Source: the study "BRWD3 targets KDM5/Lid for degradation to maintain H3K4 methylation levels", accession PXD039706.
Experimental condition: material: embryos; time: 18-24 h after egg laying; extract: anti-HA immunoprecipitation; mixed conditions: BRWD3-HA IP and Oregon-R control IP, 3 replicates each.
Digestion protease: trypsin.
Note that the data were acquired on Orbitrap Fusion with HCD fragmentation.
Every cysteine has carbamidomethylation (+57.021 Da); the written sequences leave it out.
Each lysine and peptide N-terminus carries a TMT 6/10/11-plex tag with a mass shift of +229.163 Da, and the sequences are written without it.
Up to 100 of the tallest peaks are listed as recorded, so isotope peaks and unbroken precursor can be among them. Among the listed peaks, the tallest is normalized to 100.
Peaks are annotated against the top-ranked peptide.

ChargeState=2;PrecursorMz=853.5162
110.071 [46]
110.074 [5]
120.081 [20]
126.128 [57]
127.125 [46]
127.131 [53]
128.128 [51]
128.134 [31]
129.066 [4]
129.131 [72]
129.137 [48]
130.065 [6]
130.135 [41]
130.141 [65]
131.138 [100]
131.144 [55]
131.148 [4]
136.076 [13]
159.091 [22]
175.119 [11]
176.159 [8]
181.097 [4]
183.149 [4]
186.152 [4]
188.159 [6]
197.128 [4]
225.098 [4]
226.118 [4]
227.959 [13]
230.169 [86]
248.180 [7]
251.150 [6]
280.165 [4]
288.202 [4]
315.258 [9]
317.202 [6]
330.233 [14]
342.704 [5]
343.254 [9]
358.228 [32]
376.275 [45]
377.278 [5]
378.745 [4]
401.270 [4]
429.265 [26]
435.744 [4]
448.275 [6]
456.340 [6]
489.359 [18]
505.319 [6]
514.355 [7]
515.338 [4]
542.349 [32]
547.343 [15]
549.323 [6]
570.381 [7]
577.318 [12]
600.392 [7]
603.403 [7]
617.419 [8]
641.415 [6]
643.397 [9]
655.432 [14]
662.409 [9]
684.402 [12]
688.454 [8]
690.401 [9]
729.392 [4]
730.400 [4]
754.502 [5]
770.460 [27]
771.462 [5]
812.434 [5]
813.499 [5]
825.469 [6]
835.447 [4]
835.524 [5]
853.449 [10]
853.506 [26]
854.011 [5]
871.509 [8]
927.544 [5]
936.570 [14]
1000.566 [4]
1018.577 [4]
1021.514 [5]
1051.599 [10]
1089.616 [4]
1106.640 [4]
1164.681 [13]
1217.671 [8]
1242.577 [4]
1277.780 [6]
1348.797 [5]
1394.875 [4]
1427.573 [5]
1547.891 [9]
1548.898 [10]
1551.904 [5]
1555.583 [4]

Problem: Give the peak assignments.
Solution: 376.28 -> y1 +K, 489.36 -> y2 +L, 617.42 -> y3 +Q, 688.45 -> y4 +A, 835.52 -> y5 +F, 936.57 -> y6 +T, 1051.60 -> y7 +D, 1164.68 -> y8 +I, 1348.80 -> y10 +AL, 358.23 -> b1 +Q, 429.27 -> b2 +A, 542.35 -> b3 +L, 655.43 -> b4 +I, 770.46 -> b5 +D, 871.51 -> b6 +T, 1018.58 -> b7 +F, 1089.62 -> b8 +A, 1217.67 -> b9 +Q, 600.39 -> y3-NH3, 1000.57 -> b7-H2O, 330.23 -> a1, 401.27 -> a2, 514.36 -> a3, 120.08 -> imm. F, 230.17 -> intact tag, 126.13 -> reporter, 127.13 -> reporter, 127.13 -> reporter, 128.13 -> reporter, 128.13 -> reporter, 129.13 -> reporter, 129.14 -> reporter, 130.14 -> reporter, 130.14 -> reporter, 131.14 -> reporter, 131.14 -> reporter, 131.15 -> reporter, 377.28 -> y1 M+1, 771.46 -> b5 M+1

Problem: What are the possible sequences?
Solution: QALIDTFAQLK (prob. 99%)